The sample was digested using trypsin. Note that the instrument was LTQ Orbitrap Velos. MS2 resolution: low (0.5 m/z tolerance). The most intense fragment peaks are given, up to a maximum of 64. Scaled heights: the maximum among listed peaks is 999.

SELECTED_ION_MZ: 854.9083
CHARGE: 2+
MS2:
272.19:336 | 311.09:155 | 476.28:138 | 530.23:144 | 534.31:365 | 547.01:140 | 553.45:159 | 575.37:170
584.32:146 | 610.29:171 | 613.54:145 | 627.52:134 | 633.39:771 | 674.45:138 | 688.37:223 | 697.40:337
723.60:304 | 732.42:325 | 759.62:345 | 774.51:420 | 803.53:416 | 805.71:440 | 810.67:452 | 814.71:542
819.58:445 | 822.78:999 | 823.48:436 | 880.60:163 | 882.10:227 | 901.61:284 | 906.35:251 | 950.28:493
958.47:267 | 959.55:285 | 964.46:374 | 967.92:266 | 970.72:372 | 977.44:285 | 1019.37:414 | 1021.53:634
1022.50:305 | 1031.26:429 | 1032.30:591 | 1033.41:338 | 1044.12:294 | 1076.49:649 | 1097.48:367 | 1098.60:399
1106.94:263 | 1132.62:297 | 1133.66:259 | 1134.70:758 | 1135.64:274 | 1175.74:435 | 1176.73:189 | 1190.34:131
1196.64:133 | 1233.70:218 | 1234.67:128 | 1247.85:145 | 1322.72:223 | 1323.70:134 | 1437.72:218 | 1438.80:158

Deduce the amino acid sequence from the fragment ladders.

Precursor neutral mass is 1707.802 Da (m/z 854.9083, charge state 2+).

Beginning at water plus a proton (19.018), read the y ions from the C-terminus:
y2 272.19: +253.17 = a gap (could be P + R, in either order)
y4 534.31: +262.12 = a gap (could be D + F, or D + M(+15.99), or M + M, or V + Y, in either order)
y5 633.39: +99.08 = V
y6 732.42: +99.03 = V
y7 803.53: +71.11 = A
y8 950.28: +146.75 = a gap consistent with F, or M(+15.99)
y9 1021.53: +71.25 = A
y10 1134.70: +113.17 = L/I
y11 1233.70: +99.00 = V
MH+ - last y ion: 475.11 = a gap of unknown composition

Stepping through the b ions from the N-terminus, beginning from a proton (1.007):
b? 476.28: +475.27 = a gap of unknown composition
b? 575.37: +99.09 = V
b? 688.37: +113.00 = L/I
b? 759.62: +71.25 = A
b? 906.35: +146.73 = a gap consistent with F, or M(+15.99)
b? 977.44: +71.09 = A
b? 1076.49: +99.05 = V
b? 1175.74: +99.25 = V
b? 1322.72: +146.98 = a gap consistent with F, or M(+15.99)
b? 1437.72: +115.00 = D
Step from the final b ion to the whole peptide (MH+ - H2O): 253.08 = a gap (could be P + R, in either order)

Putting the steps together: (475.27 Da)VLA(146.73 Da)AVV(146.98 Da)D(253.17 Da). This is not a full sequence. Read L as L or I.

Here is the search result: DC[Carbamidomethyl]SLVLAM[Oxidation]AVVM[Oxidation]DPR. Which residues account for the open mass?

DC[Carbamidomethyl]SL accounts for the 475.27 gap (calc. 475.174).
M[Oxidation] accounts for the 146.73 gap (calc. 147.035).
M[Oxidation] accounts for the 146.98 gap (calc. 147.035).
PR accounts for the 253.17 gap (calc. 253.154).
Its calculated mass is 1707.799 Da, and the precursor gives 1707.802.

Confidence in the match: 0.99
Peak identities: 272.19 is y2; 476.28 is b4; 534.31 is y4; 575.37 is b5; 633.39 is y5; 688.37 is b6; 732.42 is y6; 759.62 is b7; 803.53 is y7; 906.35 is b8; 950.28 is y8; 959.55 is b9-H2O; 977.44 is b9; 1021.53 is y9; 1022.50 is y9 13C; 1076.49 is b10; 1134.70 is y10; 1135.64 is y10 13C; 1175.74 is b11; 1176.73 is b11 13C; 1233.70 is y11; 1234.67 is y11 13C; 1322.72 is b12; 1323.70 is b12 13C; 1437.72 is b13; 1438.80 is b13 13C